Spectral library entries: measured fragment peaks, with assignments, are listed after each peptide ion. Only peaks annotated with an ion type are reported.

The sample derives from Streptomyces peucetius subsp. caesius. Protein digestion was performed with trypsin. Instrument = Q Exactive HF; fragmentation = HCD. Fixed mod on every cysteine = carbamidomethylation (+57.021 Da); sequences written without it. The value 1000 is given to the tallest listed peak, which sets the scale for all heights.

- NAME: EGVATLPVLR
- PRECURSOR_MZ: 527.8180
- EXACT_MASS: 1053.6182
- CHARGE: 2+
[84.045]=76 <immonium E-H2O>
[86.097]=435 <immonium L/I>
[102.055]=101 <a1>
[112.087]=44 <immonium R-NH3>
[129.102]=186 <int(GV-CO)>
[143.118]=47 <int(VA-CO)>
[145.097]=38 <int(AT-CO)>
[155.082]=122 <int(AT-H2O)>
[157.097]=33 <int(GV)>
[158.093]=43 <y1-NH3>
[159.076]=73 <a2>
[169.061]=178 <b2-H2O>
[169.134]=66 <int(PV-CO)>
[171.113]=65 <int(VA)>
[173.092]=74 <int(AT)>
[175.119]=303 <y1>
[187.072]=418 <b2>
[187.144]=63 <int(TL-CO)>
[197.129]=94 <int(PV)>
[215.138]=44 <int(TL)>
[258.145]=58 <a3>
[268.130]=212 <b3-H2O>
[271.177]=39 <y2-NH3>
[286.140]=162 <b3>
[288.203]=56 <y2>
[310.215]=37 <int(LPV)>
[339.168]=67 <b4-H2O>
[440.216]=68 <b5-H2O>
[467.301]=100 <y4-NH3>
[484.325]=1000 <y4>
[597.409]=336 <y5>
[698.456]=593 <y6>
[751.478]=58 <y7-H2O>
[769.493]=574 <y7>
[868.567]=34 <y8>
Assignment confidence: very strong

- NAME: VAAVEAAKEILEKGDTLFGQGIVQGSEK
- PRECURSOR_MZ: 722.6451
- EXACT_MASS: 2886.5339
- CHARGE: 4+
[199.181]=333 <int(IL-CO)>
[205.099]=98 <int(FG)>
[227.176]=227 <int(IL)>
[228.135]=126 <int(VQ)>
[242.150]=409 <b3>
[243.109]=153 <int(GQG)>
[258.145]=106 <y2-H2O>
[300.159]=94 <int(AVE)>
[363.189]=108 <y3>
[371.194]=204 <int(AAVE)>
[420.209]=467 <y4>
[530.260]=116 <y5-H2O>
[531.242]=282 <y5-NH3>
[612.332]=133 <b7>
[647.337]=1000 <y6>
[760.420]=183 <y7>
[799.425]=94 <y8-H2O>
[817.445]=748 <y8>
[869.475]=122 <b9>
[928.486]=100 <y9-NH3>
[982.561]=144 <b10>
[1002.524]=174 <y10>
[1095.645]=136 <b11>
Assignment confidence: very strong